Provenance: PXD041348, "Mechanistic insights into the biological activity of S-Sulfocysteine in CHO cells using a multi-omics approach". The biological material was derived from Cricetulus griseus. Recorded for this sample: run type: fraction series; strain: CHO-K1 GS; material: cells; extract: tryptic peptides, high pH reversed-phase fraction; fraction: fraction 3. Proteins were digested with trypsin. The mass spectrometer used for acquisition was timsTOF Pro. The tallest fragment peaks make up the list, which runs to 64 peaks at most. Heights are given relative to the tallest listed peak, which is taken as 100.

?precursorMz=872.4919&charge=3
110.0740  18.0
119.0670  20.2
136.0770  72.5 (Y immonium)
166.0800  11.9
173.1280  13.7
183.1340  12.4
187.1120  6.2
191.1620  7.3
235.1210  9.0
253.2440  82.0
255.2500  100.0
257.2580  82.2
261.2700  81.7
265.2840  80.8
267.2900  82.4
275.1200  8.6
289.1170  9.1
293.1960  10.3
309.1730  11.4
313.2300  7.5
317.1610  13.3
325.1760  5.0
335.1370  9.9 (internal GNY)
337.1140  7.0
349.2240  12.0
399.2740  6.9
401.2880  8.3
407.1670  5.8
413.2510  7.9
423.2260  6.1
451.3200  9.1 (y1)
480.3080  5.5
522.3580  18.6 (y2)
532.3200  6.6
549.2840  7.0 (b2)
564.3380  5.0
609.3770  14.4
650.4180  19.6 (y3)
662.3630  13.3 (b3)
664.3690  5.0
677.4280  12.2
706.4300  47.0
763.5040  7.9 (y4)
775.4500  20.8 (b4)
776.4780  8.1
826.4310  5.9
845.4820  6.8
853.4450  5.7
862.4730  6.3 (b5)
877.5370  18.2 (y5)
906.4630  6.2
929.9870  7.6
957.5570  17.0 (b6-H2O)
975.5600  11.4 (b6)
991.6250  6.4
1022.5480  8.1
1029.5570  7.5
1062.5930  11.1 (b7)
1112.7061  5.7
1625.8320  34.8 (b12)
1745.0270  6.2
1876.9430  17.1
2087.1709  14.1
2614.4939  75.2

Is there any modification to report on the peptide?
Yes. To be listed: a TMTpro tag on the N-terminus and a TMTpro tag on K18.

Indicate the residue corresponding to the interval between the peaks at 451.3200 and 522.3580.
Between the peaks lies a gap of 71.0380, matching alanine (A), for which the residue mass is 71.0371.

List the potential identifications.
- [TMTpro]-EDIISLSTQGNYINLQAK[TMTpro]: 0.99

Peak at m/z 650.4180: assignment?
The peak at m/z 650.4180 comes from y3, that is, the last 3 residues (QAK), charge 1+.